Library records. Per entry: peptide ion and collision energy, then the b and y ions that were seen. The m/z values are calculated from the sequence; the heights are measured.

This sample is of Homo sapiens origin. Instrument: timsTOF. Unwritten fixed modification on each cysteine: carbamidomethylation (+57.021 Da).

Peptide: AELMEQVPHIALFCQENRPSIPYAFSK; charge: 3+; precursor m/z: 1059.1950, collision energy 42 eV
(314.17, 708) b3
(445.21, 814) b4
(452.25, 566) y4
(574.25, 504) b5
(702.31, 540) b6
(712.37, 381) y6
(801.38, 478) b7
(978.99, 487) y16 2+
(1014.50, 947) y17 2+
(1035.49, 310) b9
(1188.10, 796) y20 2+
(1232.61, 1000) b21 2+
(1301.67, 584) y22 2+
(1332.70, 575) b12
(1366.19, 726) y23 2+
(1398.19, 540) b24 2+

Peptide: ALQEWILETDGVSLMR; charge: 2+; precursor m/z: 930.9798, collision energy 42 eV
(306.16, 309) y2
(313.19, 229) b3
(419.24, 363) y3
(442.23, 332) b4
(506.28, 671) y4
(605.34, 183) y5
(628.31, 497) b5
(662.37, 557) y6
(741.39, 471) b6
(777.39, 346) y7
(854.48, 180) b7
(878.44, 303) y8
(983.52, 171) b8
(1007.48, 1000) y9
(1084.57, 186) b9
(1120.57, 326) y10
(1199.59, 171) b10
(1233.65, 289) y11
(1355.68, 254) b12
(1419.73, 234) y12

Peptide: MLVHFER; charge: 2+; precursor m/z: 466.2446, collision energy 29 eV
(245.13, 267) b2
(304.16, 378) y2
(344.20, 260) b3
(451.23, 546) y3
(481.26, 197) b4
(588.29, 740) y4
(628.33, 178) b5
(687.36, 1000) y5
(757.37, 209) b6
(800.44, 470) y6

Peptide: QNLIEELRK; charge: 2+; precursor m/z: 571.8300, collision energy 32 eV
(243.11, 179) b2
(303.21, 235) y2
(356.19, 360) b3
(416.30, 244) y3
(469.28, 137) b4
(545.34, 133) y4
(598.32, 125) b5
(674.38, 1000) y5
(787.47, 727) y6
(840.45, 110) b7
(900.55, 406) y7
(996.55, 90) b8
(1014.59, 129) y8

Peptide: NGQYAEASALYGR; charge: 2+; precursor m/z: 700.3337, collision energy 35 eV
(232.14, 385) y2
(300.13, 623) b3
(395.20, 374) y3
(463.19, 234) b4
(508.29, 509) y4
(534.23, 117) b5
(579.32, 309) y5
(663.27, 355) b6
(666.36, 230) y6
(734.31, 344) b7
(737.39, 1000) y7
(866.44, 607) y8
(892.38, 245) b9
(937.47, 468) y9
(1005.46, 283) b10
(1100.54, 536) y10
(1285.62, 294) y12

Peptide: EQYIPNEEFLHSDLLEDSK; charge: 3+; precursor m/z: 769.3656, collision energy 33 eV
(234.14, 401) y2
(258.11, 360) b2
(349.17, 226) y3
(421.17, 498) b3
(478.21, 303) y4
(534.26, 337) b4
(578.80, 337) y10 2+
(704.38, 125) y6
(716.85, 394) y12 2+
(744.34, 111) b12 2+
(838.39, 404) y14 2+
(858.40, 296) b14 2+
(874.39, 118) b7
(886.92, 1000) y15 2+
(906.44, 249) y8
(943.46, 239) y16 2+
(1024.99, 374) y17 2+
(1043.50, 488) y9
(1156.58, 252) y10